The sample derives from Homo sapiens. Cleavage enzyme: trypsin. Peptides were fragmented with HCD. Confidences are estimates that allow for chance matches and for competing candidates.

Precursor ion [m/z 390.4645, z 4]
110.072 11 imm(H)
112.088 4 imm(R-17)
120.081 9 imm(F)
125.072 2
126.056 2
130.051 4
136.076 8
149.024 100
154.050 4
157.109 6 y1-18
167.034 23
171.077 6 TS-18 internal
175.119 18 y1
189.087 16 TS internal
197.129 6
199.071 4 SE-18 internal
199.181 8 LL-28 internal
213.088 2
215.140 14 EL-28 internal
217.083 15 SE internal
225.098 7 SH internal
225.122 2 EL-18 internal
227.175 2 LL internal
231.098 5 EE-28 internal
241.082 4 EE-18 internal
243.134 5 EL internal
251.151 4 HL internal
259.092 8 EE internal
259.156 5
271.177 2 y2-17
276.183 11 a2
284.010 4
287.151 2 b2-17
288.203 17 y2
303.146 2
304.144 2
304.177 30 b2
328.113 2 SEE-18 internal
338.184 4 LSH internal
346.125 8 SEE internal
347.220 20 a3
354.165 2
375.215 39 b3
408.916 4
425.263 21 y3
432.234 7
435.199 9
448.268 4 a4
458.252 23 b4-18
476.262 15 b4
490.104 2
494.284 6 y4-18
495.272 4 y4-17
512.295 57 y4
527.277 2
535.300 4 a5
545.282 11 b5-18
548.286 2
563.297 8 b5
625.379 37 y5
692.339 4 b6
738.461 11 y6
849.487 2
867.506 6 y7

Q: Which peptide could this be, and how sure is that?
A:
* RFATSEELLSHLR [almost certain, 99%]

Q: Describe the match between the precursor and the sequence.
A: m/z calculated: 390.4639. Resulting error: +1.6 ppm.

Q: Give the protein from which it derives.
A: Zinc finger protein 503 (ZNF503, Q96F45), residues 528 to 540; it is shared, with other genes numbering 1.